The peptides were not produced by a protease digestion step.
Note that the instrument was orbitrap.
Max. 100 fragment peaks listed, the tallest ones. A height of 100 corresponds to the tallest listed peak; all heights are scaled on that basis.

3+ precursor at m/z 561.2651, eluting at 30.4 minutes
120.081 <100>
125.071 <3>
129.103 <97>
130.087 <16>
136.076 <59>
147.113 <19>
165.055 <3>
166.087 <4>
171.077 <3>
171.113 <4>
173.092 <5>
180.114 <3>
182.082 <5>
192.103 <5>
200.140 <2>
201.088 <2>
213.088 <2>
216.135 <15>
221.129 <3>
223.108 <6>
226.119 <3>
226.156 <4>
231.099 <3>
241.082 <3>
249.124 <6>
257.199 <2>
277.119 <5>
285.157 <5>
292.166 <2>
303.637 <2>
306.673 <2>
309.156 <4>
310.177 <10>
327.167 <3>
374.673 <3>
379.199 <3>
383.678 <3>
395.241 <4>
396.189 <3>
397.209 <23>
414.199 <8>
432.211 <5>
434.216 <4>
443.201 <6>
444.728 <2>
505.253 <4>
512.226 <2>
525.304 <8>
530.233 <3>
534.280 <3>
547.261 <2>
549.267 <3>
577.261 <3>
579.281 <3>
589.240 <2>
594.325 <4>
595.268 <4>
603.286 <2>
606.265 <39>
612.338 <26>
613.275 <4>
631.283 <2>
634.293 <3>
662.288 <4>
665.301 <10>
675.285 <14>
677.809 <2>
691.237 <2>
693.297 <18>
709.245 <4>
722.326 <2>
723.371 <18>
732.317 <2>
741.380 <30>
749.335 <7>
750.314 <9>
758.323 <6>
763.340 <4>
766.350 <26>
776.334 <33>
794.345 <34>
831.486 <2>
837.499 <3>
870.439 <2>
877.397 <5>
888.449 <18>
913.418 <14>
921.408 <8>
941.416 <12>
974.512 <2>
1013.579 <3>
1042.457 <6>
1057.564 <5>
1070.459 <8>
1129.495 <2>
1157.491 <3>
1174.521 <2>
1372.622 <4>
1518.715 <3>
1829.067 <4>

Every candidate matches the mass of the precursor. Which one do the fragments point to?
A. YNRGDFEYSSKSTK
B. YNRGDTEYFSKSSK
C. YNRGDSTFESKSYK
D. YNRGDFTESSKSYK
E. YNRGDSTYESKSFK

Answer: C, YNRGDSTFESKSYK. The matched b and y ions number 5 for A, 5 for B, 19 for C, 13 for D and 9 for E.

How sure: confident, 99%
What each peak is:
120.081: imm. F
129.103: y1-H2O
130.087: y1-NH3
136.076: imm. Y
147.113: y1
216.135: int SK
221.129: int TF-CO
249.124: int TF
277.119: int FE
292.166: y2-H2O
303.637: b5++
306.673: y5++
310.177: y2
379.199: y3-H2O
397.209: y3
432.211: int ESKS
434.216: b3
443.201: int NRGD
444.728: y7++
525.304: y4
589.240: b5-NH3
594.325: y5-H2O
606.265: b5
612.338: y5
634.293: b11-H2O++
665.301: a6
675.285: b6-H2O
677.809: b12-H2O++
693.297: b6
723.371: y6-H2O
741.380: y6
766.350: a7
776.334: b7-H2O
794.345: b7
870.439: y7-H2O
888.449: y7
913.418: a8
941.416: b8
1042.457: a9
1070.459: b9
1129.495: a10
1157.491: b10
1174.521: y10-NH3
1372.622: b12
1518.715: y13